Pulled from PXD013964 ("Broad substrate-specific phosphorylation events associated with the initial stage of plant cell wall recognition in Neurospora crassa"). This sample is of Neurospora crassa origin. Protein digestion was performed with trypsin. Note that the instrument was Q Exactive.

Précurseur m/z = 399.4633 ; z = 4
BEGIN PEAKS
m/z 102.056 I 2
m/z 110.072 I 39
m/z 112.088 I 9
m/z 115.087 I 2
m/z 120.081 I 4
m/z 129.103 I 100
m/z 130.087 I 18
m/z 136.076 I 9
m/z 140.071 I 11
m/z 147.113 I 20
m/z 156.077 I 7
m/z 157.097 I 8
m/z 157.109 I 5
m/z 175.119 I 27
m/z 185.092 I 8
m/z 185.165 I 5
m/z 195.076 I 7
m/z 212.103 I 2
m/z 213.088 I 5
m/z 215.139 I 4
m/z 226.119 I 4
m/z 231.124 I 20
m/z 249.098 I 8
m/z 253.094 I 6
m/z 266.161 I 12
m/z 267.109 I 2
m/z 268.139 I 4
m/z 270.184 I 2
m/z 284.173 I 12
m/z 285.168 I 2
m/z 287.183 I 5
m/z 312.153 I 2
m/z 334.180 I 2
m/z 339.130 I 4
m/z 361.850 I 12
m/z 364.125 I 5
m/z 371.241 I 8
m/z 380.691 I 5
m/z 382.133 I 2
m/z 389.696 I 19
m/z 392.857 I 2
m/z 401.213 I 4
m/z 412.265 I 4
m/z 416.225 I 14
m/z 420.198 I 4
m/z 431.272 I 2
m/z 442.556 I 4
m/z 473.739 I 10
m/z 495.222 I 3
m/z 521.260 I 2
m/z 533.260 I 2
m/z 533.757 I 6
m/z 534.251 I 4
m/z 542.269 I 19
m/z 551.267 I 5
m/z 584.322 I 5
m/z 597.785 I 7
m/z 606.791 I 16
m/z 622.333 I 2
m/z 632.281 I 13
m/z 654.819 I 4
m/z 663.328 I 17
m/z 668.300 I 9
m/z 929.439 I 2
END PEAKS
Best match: IGVLEHDEEKGGRR
Conf.: 99%
Alternative assignments: none in contention
Modifications: none
Precursor mass error: +1.1 ppm
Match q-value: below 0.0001
Source protein: 40S ribosomal protein S19 (NCU07826, Q7SBD8)
Residues: 111-124
Organism: Neurospora crassa
Precursor neutral mass: 1593.824 Da
Residues the ladder does not order: I1-V3, K10-G11, G12-R13
Peak assignments:
BEGIN PEAKS
m/z 102.056 I 2 "immonium E"
m/z 110.072 I 39 "immonium H"
m/z 112.088 I 9 "immonium R-NH3"
m/z 115.087 I 2 "unknown"
m/z 120.081 I 4 "unknown"
m/z 129.103 I 100 "unknown"
m/z 130.087 I 18 "y3 3+"
m/z 136.076 I 9 "unknown"
m/z 140.071 I 11 "unknown"
m/z 147.113 I 20 "unknown"
m/z 156.077 I 7 "unknown"
m/z 157.097 I 8 "unknown"
m/z 157.109 I 5 "y1-H2O"
m/z 175.119 I 27 "y1"
m/z 185.092 I 8 "unknown"
m/z 185.165 I 5 "unknown"
m/z 195.076 I 7 "unknown"
m/z 212.103 I 2 "unknown"
m/z 213.088 I 5 "unknown"
m/z 215.139 I 4 "unknown"
m/z 226.119 I 4 "unknown"
m/z 231.124 I 20 "unknown"
m/z 249.098 I 8 "unknown"
m/z 253.094 I 6 "unknown"
m/z 266.161 I 12 "unknown"
m/z 267.109 I 2 "unknown"
m/z 268.139 I 4 "unknown"
m/z 270.184 I 2 "b3"
m/z 284.173 I 12 "unknown"
m/z 285.168 I 2 "unknown"
m/z 287.183 I 5 "y5 2+"
m/z 312.153 I 2 "unknown"
m/z 334.180 I 2 "unknown"
m/z 339.130 I 4 "unknown"
m/z 361.850 I 12 "y9 3+"
m/z 364.125 I 5 "internal EHD-H2O"
m/z 371.241 I 8 "unknown"
m/z 380.691 I 5 "unknown"
m/z 382.133 I 2 "internal EHD"
m/z 389.696 I 19 "unknown"
m/z 392.857 I 2 "unknown"
m/z 401.213 I 4 "unknown"
m/z 412.265 I 4 "unknown"
m/z 416.225 I 14 "y7 2+"
m/z 420.198 I 4 "unknown"
m/z 431.272 I 2 "unknown"
m/z 442.556 I 4 "y11 3+"
m/z 473.739 I 10 "y8 2+"
m/z 495.222 I 3 "internal LEHD"
m/z 521.260 I 2 "unknown"
m/z 533.260 I 2 "y9-H2O 2+"
m/z 533.757 I 6 "y9-NH3 2+"
m/z 534.251 I 4 "unknown"
m/z 542.269 I 19 "y9 2+"
m/z 551.267 I 5 "unknown"
m/z 584.322 I 5 "unknown"
m/z 597.785 I 7 "y10-H2O 2+"
m/z 606.791 I 16 "y10 2+"
m/z 622.333 I 2 "unknown"
m/z 632.281 I 13 "unknown"
m/z 654.819 I 4 "y11-NH3 2+"
m/z 663.328 I 17 "y11 2+"
m/z 668.300 I 9 "unknown"
m/z 929.439 I 2 "y8-NH3"
END PEAKS